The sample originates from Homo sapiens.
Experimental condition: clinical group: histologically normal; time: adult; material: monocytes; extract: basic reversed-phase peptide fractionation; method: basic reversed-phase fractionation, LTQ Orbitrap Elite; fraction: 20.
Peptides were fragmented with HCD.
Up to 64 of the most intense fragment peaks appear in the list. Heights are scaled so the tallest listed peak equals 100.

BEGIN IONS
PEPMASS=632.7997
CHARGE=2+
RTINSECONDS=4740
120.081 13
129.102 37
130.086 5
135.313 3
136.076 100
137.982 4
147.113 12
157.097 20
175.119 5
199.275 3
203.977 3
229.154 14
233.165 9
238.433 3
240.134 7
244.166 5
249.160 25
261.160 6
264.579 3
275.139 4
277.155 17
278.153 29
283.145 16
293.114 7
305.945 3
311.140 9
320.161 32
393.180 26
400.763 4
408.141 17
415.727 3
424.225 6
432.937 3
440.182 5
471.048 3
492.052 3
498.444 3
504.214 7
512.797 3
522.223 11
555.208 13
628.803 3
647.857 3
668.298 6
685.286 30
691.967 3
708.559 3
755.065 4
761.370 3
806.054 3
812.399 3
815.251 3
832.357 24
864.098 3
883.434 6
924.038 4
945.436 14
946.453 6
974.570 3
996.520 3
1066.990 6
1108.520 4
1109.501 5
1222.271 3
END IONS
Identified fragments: y1 +K = 147.113 | y2 +M = 278.153 | y3 +D = 393.180 | y4 +E = 522.223 | y5 +Y = 685.286 | y6 +F = 832.357 | y7 +L = 945.436 | b1 +[+43.0058]-L = 157.097 | b2 +Y = 320.161 | y1-NH3 = 130.086 | y4-H2O = 504.214 | a1 = 129.102 | int LF-CO = 233.165 | int YL-CO = 249.160 | int LF = 261.160 | int YL = 277.155 | int FY-CO = 283.145 | int YE = 293.114 | int FY = 311.140 | int YED = 408.141 | int YLF = 424.225 | int FYE = 440.182 | int FYED = 555.208 | Imm-F = 120.081 | Imm-Y = 136.076
Suggested sequence: [+43.0058]-LYLFYEDMK (near certain)
Mods: carbamylation on the N-terminus; Theoretical neutral mass: 1263.5846 Da; Precursor error: +0.2 ppm; Share of listed intensity explained: 77%; Bonds covered: 8 of 8; Observed mass: 1263.585 Da; Residues whose order the peaks leave open: none